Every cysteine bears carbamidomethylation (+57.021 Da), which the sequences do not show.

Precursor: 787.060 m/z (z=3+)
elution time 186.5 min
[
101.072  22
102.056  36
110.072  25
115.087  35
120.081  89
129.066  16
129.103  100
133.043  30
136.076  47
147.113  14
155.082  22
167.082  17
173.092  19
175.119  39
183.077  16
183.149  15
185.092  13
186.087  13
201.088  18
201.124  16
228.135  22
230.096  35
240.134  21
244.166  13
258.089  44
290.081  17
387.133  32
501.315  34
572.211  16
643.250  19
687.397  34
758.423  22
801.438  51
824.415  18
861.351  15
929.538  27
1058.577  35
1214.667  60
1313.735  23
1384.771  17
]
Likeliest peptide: [Carbamyl]-AAPCEGQAFAVGVEKNWGAVVR, very strong
Intensity explained: 52%; Bond coverage: 11 of 21; From protein: Zinc finger C3HC-type protein 1 (ZC3HC1, Q86WB0); Observed mass: 2358.158 Da; Stretches of unproven order: A1-A2, P3-E5, G6-F9, G12-V13, G18-V21
Peak annotations:
[
101.072  22 (immonium Q)
102.056  36 (immonium E)
110.072  25 (?)
115.087  35 (?)
120.081  89 (immonium F)
129.066  16 (?)
129.103  100 (?)
133.043  30 (immonium C(cam))
136.076  47 (?)
147.113  14 (?)
155.082  22 (?)
167.082  17 (?)
173.092  19 (?)
175.119  39 (y_1)
183.077  16 (?)
183.149  15 (?)
185.092  13 (?)
186.087  13 (b_2)
201.088  18 (?)
201.124  16 (?)
228.135  22 (AVG internal)
230.096  35 (?)
240.134  21 (?)
244.166  13 (?)
258.089  44 (?)
290.081  17 (?)
387.133  32 (PCE internal)
501.315  34 (y_5)
572.211  16 (b_5)
643.250  19 (PCEGQA internal)
687.397  34 (y_6)
758.423  22 (?)
801.438  51 (y_7)
824.415  18 (?)
861.351  15 (?)
929.538  27 (y_8)
1058.577  35 (y_9)
1214.667  60 (y_11)
1313.735  23 (y_12)
1384.771  17 (y_13)
]

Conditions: The analysed material came from Homo sapiens. The sample: material: peripheral blood mononuclear cells; treatment: untreated control; extract: nuclear proteins; method: Q Exactive LC-MS/MS. Protein digestion was performed with trypsin. The technique used to fragment the peptides was HCD.